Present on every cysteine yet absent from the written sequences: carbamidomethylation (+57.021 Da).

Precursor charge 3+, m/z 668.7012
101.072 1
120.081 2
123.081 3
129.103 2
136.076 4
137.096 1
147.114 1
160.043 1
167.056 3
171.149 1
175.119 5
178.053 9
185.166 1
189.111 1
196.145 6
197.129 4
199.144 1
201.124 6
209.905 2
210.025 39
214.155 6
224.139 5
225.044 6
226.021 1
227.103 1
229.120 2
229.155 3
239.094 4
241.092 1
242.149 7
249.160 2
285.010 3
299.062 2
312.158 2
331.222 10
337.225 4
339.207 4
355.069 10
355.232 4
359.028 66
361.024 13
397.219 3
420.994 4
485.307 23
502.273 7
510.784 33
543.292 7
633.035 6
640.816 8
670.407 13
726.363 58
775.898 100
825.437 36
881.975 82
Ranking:
1) QLLVVTNTDQVYALDRR (0.99)
Chemical formula: C87H146N26O28
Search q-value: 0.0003
Protein: ER membrane protein complex subunit 1 (CHLRE_01g042550v5, A0A2K3E7I4)
Neutral mass: 2003.082 Da
Residues the ladder does not order: Q1-L2, T6-D9, Q10-V11, Y12-D15
Ion assignments: 101.072 = a_1, 136.076 = immonium Y, 171.149 = internal VV-CO, 175.119 = y_1, 199.144 = internal VV, 201.124 = internal VT, 214.155 = a_2, 224.139 = b_2-H2O, 229.120 = internal LD, 242.149 = b_2, 331.222 = y_2, 337.225 = b_3-H2O, 355.232 = b_3, 397.219 = y_6 2+, 502.273 = y_8-NH3 2+, 510.784 = y_8 2+, 726.363 = y_12 2+, 775.898 = y_13 2+, 825.437 = y_14 2+, 881.975 = y_15 2+

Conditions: organism=Chlamydomonas reinhardtii. Lipid droplets isolated by sucrose gradient flotation from French-press lysed N-starved cells, detergent and salt washed, trypsin digested, nanoLC-MS/MS on Q Exactive HF, label-free. Conditions of this sample: material: isolated lipid droplets; treatment: nitrogen starvation; genotype: abhd1-1 knockout. Peptides were generated by digestion with trypsin. Acquisition was done on Q Exactive HF.